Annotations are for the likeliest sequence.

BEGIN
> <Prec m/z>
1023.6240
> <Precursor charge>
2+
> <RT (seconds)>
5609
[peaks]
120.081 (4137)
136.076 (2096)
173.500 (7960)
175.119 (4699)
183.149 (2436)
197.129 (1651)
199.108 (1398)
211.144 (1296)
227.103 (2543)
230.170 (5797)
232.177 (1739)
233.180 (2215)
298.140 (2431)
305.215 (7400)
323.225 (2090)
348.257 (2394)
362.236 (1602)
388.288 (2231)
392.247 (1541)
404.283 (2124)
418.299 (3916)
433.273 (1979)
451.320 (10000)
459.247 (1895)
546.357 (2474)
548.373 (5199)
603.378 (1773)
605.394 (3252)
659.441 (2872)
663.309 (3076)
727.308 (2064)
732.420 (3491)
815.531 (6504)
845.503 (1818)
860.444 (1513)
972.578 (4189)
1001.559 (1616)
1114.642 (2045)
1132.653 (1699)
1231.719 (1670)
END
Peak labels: 451.320 -> y1+, 305.215 -> intact tag, 815.531 -> y5+, 548.373 -> y2+, 732.420 -> b4+, 605.394 -> y3+, 1114.642 -> b8-H2O+, 845.503 -> b5+, 603.378 -> b3+, 1132.653 -> b8+, 1231.719 -> b9+, 1001.559 -> b7-H2O+, 362.236 -> b1+
Likeliest peptide: [TMTpro]-GQLEISSLVPLGPK[TMTpro]
Confidence in the match: 99%
Modifications: a TMTpro tag on the N-terminus and a TMTpro tag on K14 | Matched intensity: 39% | Bond coverage: 9 of 13

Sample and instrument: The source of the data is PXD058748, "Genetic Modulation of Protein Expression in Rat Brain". Biological source: Rattus norvegicus. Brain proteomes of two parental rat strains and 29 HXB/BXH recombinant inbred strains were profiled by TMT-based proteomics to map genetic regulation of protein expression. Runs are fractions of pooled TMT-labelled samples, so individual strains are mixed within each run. The sample: material: whole brain. Digestion of the proteins employed trypsin. The peptide ions were fragmented by HCD; the mass spectrometer was Orbitrap Fusion.